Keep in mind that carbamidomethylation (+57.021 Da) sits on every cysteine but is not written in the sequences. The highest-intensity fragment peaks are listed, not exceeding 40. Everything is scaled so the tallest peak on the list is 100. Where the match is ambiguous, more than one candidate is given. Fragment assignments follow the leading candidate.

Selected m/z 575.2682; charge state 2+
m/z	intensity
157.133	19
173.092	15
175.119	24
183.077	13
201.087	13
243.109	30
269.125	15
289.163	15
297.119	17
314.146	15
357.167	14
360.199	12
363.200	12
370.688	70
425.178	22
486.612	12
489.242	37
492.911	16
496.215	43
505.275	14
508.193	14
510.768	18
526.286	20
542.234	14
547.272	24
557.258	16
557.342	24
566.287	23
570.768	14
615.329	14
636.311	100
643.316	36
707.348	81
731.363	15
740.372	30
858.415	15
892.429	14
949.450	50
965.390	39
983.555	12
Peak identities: 175.119 y1 | 289.163 y2 | 360.199 y3 | 489.242 y4 | 636.311 y5 | 707.348 y6 | 892.429 y8 | 949.450 y9 | 201.087 b2 | 183.077 b2-H2O | 297.119 b4-H2O | 425.178 b5-H2O | 496.215 b6-H2O | 173.092 a2 | 243.109 int. GGQ | 314.146 int. AGGQ
Shortlist: {"EAGGQAFEANR": "very high"}
Mods: none | Precursor mass error: +0.7 ppm | Bonds covered: 8 of 10 | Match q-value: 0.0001 | Observed mass: 1148.522 Da | Order taken from the database: E1-A2, G4-Q5

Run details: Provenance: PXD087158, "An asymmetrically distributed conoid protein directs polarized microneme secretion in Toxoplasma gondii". The sample was obtained from Toxoplasma gondii ME49. The proteins underwent trypsin digestion.